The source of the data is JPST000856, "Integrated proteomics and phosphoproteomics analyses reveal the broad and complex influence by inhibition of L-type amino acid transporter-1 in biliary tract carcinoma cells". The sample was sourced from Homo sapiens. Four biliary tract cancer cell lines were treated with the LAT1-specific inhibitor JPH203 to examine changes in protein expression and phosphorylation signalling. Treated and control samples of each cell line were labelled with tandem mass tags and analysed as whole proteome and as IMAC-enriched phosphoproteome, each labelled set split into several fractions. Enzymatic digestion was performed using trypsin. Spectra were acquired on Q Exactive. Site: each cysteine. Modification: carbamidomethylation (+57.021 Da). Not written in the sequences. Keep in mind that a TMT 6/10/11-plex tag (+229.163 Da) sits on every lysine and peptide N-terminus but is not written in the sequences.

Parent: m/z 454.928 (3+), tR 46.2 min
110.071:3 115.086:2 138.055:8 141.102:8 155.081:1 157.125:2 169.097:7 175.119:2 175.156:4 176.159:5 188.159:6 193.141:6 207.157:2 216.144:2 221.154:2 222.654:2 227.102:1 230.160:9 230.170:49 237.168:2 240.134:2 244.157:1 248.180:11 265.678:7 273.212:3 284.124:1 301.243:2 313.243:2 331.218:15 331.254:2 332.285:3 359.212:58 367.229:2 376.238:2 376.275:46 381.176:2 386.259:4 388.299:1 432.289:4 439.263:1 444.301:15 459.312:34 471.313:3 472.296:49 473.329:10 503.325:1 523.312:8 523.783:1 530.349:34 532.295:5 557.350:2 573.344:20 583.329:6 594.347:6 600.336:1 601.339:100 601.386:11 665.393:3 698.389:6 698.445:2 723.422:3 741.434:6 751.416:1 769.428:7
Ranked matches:
* EIEPAAM[Oxidation]K [0.99]
Mods: oxidation on M7
Elemental formula: C54[13C]8H105N11[15N]2O18S
Calculated mass: 1361.7630 Da
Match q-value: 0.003
Organism: Homo sapiens
Observed mass: 1361.762 Da
Order not shown by the fragments: none
Fragment assignments: 141.102 = internal-PA-CO, 169.097 = internal-PA, 227.102 = internal-EP, 230.170 = cleaved tag, 240.134 = internal-PAA, 331.218 = a(1), 359.212 = b(1), 376.275 = y(1), 444.301 = a(2), 459.312 = y(2)-CH4SO, 472.296 = b(2), 523.312 = y(2), 530.349 = y(3)-CH4SO, 573.344 = a(3), 583.329 = b(3)-H2O, 594.347 = y(3), 601.339 = b(3), 601.386 = y(4)-CH4SO, 698.389 = b(4), 741.434 = a(5), 751.416 = b(5)-H2O, 769.428 = b(5)